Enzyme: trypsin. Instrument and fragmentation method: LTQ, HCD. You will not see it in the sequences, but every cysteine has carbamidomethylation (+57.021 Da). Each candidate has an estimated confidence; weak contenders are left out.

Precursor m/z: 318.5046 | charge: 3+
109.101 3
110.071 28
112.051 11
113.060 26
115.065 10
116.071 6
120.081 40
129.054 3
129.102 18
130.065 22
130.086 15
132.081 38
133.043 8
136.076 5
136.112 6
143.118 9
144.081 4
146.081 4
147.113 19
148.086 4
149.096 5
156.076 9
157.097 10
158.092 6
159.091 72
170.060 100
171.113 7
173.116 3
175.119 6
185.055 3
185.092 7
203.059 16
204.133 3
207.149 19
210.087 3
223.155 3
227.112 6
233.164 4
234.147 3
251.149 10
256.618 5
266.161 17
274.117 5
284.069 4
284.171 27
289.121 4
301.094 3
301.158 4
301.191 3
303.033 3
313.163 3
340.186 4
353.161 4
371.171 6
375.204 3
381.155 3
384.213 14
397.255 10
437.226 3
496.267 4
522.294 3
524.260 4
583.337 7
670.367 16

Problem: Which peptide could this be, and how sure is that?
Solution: WPSWLHK (near certain)

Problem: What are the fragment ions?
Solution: {"immonium W": 159.091, "immonium H": 110.071, "y_2": 284.171, "y_1": 147.113, "y_1-H2O": 129.102, "y_2-H2O": 266.161, "y_5": 670.367, "y_1-NH3": 130.086, "y_6^2": 384.213, "y_3": 397.255, "y_4": 583.337, "b_3": 371.171, "internal SWLH": 524.260, "b_3-H2O": 353.161, "internal WLH": 437.226, "y_6-H2O^2": 375.204}

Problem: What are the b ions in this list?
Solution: b3.

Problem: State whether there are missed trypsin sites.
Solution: Count: 0.